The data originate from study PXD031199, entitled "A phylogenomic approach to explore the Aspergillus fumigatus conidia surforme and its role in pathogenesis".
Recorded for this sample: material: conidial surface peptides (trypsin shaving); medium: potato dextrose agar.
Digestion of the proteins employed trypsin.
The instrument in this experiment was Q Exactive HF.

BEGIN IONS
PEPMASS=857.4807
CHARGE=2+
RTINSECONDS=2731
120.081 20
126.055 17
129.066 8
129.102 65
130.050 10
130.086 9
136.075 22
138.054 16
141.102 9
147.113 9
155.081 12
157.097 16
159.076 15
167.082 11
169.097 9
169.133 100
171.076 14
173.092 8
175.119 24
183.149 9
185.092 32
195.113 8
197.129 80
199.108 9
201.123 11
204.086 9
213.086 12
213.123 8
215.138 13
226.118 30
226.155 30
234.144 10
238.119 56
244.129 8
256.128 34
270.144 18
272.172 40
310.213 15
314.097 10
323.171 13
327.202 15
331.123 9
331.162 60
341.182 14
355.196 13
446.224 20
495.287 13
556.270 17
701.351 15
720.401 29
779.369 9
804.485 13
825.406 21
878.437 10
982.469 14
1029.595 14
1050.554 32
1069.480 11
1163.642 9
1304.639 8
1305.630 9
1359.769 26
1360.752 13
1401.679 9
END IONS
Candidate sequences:
* ASPVPVIPKPATPQPSAG (90%)
Formula: C78H128N20O23 | Precursor error: +0.4 ppm | Share of listed intensity explained: 29% | Bonds covered: 8 of 17 | Measured neutral mass: 1712.947 Da
Assigned peaks:
mz,ion
129.066,y2-H2O
159.076,b2
238.119,b3-H2O
256.128,b3
270.144,internal PAT
310.213,internal PVI
323.171,internal PQP
327.202,a4
331.162,y4
355.196,b4
495.287,internal PKPAT
556.270,y6
825.406,y9
1050.554,y11
1163.642,y12
1359.769,y14